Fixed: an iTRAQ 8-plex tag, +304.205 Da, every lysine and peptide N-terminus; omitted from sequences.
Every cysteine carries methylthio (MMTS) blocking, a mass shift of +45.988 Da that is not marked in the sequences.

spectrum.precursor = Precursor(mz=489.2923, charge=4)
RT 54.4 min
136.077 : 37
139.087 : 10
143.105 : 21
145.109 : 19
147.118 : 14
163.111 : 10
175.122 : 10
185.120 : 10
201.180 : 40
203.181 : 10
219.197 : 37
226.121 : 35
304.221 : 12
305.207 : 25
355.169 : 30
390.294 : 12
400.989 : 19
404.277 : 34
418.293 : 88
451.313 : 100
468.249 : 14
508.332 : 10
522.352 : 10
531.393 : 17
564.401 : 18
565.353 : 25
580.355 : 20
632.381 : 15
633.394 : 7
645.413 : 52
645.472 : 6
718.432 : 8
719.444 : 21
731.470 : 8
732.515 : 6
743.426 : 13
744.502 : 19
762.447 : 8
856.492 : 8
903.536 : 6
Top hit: ILNVPQELYEK (0.99)
Theoretical neutral mass: 1953.1396 Da
Mass error: +0.2 ppm
Explained intensity: 43%
Cleavages seen: 7 of 10
Source protein: Acetyl-CoA carboxylase 1 (ACACA, Q13085)
Position in protein: 278-288
Observed mass: 1953.140 Da
Identified fragments: 451.313 is y1; 580.355 is y2; 743.426 is y3; 856.492 is y4; 418.293 is b1; 645.413 is b3; 744.502 is b4; 390.294 is a1; 136.077 is imm. Y; 305.207 is cleaved tag

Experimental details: Taxon: Homo sapiens. Recorded for this sample: strain: Calu-3; material: cells. Peptides were generated by digestion with trypsin. Source instrument: TripleTOF 5600.